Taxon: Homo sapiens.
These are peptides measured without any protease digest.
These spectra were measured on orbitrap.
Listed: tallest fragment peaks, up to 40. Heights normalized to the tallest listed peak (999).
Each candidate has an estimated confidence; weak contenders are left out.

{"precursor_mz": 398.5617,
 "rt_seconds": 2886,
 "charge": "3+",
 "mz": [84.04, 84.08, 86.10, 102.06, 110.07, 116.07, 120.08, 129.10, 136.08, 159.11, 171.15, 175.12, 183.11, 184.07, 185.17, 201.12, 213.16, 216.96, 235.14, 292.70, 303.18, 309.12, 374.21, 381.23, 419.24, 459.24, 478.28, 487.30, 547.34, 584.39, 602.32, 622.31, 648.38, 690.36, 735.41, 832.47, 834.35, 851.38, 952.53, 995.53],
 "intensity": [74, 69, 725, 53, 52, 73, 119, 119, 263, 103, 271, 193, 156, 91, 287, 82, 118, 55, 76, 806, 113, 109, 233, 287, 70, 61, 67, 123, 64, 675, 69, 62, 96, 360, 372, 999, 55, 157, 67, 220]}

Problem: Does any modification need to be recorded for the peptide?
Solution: No reportable modification.

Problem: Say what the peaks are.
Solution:
84.08 immonium K-NH3
120.08 immonium F
136.08 immonium Y
171.15 a2
175.12 y1
419.24 y3
547.34 y4
648.38 y5
735.41 y6
832.47 y7
995.53 y8

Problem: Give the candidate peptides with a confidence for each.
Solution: VVYPSTKFPR
Estimated probability: 99%

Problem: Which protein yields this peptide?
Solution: Probable helicase with zinc finger domain (HELZ, P42694), residues 1324 to 1333.

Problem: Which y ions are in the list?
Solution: y1, y3, y4, y5, y6, y7 and y8.